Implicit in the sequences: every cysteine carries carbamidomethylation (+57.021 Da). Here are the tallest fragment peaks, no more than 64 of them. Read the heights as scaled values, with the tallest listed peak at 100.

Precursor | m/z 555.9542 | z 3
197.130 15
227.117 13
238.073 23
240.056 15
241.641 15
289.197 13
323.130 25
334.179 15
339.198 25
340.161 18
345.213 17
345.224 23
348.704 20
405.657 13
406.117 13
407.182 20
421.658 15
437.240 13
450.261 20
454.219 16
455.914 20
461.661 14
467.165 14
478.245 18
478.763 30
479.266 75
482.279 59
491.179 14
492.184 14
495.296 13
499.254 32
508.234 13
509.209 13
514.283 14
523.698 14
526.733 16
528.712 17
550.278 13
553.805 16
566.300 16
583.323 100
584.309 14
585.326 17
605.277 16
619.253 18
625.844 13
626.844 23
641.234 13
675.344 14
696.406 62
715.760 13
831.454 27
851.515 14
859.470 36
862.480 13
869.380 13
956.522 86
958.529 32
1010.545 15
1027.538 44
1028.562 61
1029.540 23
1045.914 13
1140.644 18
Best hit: ANDPQIAPYLTHGIR
Conf.: almost certain, 99%
Calculated monoisotopic mass: 1664.8635 Da | Bond coverage: 8 of 14 | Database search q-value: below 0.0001 | Measured neutral mass: 1664.841 Da | Order taken from the database: A1-Q5, G13-R15
Assignments:
y4(2+)	241.64
int(PQI)	339.20
y3	345.22
y6(2+)	348.70
y8(2+)	478.76
y4	482.28
y9(2+)	514.28
precursor-17(3+)	550.28
y5-17	566.30
y5	583.32
y11-18(2+)	625.84
y6	696.41
y7	859.47
y8	956.52
y9-17	1010.55
y10	1140.64

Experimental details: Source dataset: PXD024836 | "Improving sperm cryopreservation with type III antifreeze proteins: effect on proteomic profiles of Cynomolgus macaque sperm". Sample details: organism: Macaca fascicularis; material: sperm. Proteolytic enzyme: trypsin. Note that the instrument was timsTOF Pro.